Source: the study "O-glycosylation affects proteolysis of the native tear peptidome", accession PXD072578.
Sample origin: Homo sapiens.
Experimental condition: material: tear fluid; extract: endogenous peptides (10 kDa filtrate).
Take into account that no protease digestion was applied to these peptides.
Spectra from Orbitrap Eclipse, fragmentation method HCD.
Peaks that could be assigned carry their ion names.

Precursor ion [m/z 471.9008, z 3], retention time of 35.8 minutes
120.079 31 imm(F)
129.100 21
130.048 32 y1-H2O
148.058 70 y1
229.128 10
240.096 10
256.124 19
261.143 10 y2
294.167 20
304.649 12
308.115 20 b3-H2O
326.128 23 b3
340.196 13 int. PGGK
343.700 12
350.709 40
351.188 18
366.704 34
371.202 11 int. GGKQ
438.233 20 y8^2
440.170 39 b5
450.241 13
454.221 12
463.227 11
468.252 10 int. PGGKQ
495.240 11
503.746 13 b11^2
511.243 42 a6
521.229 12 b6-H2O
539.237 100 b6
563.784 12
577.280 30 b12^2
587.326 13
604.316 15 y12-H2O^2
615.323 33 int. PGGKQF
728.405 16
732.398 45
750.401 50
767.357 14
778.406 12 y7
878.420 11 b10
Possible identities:
#1 GMHGGVPGGKQFIE	0.99
Modifications: none | Molecular formula: C62H96N18O18S | Mass error: -4.6 ppm | Intensity explained: 58% | Backbone bonds with an ion: 8 of 13 | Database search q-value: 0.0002 | Taxon: Homo sapiens | Stretches of unproven order: G1-H3, G8-K10